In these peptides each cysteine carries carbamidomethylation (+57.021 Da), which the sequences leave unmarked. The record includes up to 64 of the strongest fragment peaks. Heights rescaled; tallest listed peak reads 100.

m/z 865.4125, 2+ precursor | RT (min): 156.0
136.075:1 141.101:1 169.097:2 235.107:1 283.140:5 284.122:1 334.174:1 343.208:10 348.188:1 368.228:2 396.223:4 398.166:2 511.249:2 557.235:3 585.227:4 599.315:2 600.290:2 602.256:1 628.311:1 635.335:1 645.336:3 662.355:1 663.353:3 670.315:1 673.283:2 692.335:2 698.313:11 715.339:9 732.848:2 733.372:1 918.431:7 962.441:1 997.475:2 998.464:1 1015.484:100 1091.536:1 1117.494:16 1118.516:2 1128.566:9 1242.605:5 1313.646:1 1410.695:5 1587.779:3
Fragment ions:
141.101  internal-PA-CO
169.097  internal-PA
235.107  internal-FS
283.140  internal-PAN
284.122  internal-DPA
343.208  y3+
396.223  internal-PANL
398.166  internal-DPAN
585.227  b6-NH3+
602.256  b6+
673.283  internal-PPEFSD
692.335  y6+
698.313  b7-NH3+
715.339  b7+
918.431  y8+
997.475  y9-H2O+
998.464  y9-NH3+
1015.484  y9+
1128.566  y10+
1242.605  y11+
1313.646  y12+
1410.695  y13+
Proposed peptide: GFDPANLPPEFSDPAR, probability 99%
Mods: none; Chemical formula: C78H112N20O25; Monoisotopic mass: 1728.8107 Da; Precursor error: -0.2 ppm; Share of listed intensity explained: 79%; Backbone bonds with an ion: 8 of 15; Precursor neutral mass: 1728.810 Da; Cleavage: one end was not made by the enzyme

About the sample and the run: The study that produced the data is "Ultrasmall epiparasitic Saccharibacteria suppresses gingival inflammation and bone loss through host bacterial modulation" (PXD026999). The sample derives from Schaalia odontolytica. Sample conditions: material: cell wall; medium: brain heart infusion (BHI) broth; time: 24 h growth; extract: mutanolysin-released cell wall proteins. Digestion: trypsin. Spectra from Orbitrap Fusion.